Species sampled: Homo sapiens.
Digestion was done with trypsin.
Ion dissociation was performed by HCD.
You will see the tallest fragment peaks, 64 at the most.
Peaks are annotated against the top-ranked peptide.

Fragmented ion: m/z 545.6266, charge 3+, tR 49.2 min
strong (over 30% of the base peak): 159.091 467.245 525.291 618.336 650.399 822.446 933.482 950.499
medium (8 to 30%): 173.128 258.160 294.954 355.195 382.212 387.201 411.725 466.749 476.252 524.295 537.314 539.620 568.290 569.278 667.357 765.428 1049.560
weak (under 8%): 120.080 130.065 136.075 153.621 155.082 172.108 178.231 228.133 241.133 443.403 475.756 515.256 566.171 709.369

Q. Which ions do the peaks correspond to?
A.
mz,ion
537.314,y(4)
650.399,y(5)
765.428,y(6)
822.446,y(7)
411.725,y(7)²⁺
950.499,y(8)
475.756,y(8)²⁺
1049.560,y(9)
525.291,y(9)²⁺
618.336,y(10)²⁺
933.482,y(8)-NH3
466.749,y(8)-H2O²⁺
467.245,y(8)-NH3²⁺
382.212,b(4)-H2O
568.290,b(5)-H2O
569.278,b(5)-NH3
667.357,b(6)-H2O
172.108,a(2)
539.620,prec-H2O³⁺
228.133,internal-VQ
387.201,internal-SLW
120.080,imm(F)
159.091,imm(W)

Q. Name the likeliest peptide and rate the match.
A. QASLWVQGDIFRSK
Reliability: 99%
Also possible: n/a

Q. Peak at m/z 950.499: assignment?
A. The ion y(8) accounts for m/z 950.499: the last 8 residues (QGDIFRSK), charge 1+.

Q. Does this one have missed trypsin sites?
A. missed=1; after R12.

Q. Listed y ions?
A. y4, y5, y6, y7, y8, y9 and y10.

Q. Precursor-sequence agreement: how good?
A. Calculated m/z 545.6265 implies an error of +0.2 ppm.